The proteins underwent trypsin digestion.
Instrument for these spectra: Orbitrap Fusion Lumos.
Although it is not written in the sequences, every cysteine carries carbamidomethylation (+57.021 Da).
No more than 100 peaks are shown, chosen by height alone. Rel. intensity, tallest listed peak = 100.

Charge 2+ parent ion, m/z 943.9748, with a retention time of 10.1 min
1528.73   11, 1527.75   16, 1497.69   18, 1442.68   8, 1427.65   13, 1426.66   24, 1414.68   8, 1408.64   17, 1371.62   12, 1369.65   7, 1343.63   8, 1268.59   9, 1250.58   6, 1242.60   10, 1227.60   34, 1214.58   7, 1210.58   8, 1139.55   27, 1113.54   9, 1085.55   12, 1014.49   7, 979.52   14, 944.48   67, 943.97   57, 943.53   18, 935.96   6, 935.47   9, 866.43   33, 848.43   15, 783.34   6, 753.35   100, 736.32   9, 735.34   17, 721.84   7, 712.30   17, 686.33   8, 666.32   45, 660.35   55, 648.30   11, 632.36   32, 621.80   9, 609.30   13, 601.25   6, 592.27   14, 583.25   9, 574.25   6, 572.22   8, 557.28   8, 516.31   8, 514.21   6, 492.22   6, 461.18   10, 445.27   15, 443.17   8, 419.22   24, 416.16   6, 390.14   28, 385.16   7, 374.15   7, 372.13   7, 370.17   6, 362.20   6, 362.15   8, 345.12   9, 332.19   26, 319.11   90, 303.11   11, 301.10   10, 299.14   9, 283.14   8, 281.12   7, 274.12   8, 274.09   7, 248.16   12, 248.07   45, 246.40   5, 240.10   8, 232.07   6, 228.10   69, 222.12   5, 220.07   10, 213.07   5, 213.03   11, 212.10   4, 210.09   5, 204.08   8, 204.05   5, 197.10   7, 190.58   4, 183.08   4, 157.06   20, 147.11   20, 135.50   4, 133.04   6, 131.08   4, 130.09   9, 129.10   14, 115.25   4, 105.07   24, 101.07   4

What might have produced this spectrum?
1. GRPYSVPPCVEEALGQK: 99%

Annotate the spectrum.
147.11 -> y1, 332.19 -> y3, 445.27 -> y4, 516.31 -> y5, 1227.60 -> y11, 660.35 -> b6, 1014.49 -> b9, 1113.54 -> b10, 557.28 -> b10(2+), 1242.60 -> b11, 621.80 -> b11(2+), 1371.62 -> b12, 686.33 -> b12(2+), 1442.68 -> b13, 721.84 -> b13(2+), 129.10 -> y1-H2O, 130.09 -> y1-NH3, 1210.58 -> y11-NH3, 197.10 -> b2-NH3, 1085.55 -> a10, 1343.63 -> a12, 1414.68 -> a13, 935.47 -> precursor-NH3(2+), 943.97 -> precursor(2+), 101.07 -> imm. Q, 133.04 -> imm. C(cam)

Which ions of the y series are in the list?
y1, y3, y4, y5 and y11.

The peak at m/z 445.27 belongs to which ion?
That's y4 at m/z 445.27, in other words the last 4 residues (LGQK), charge 1+.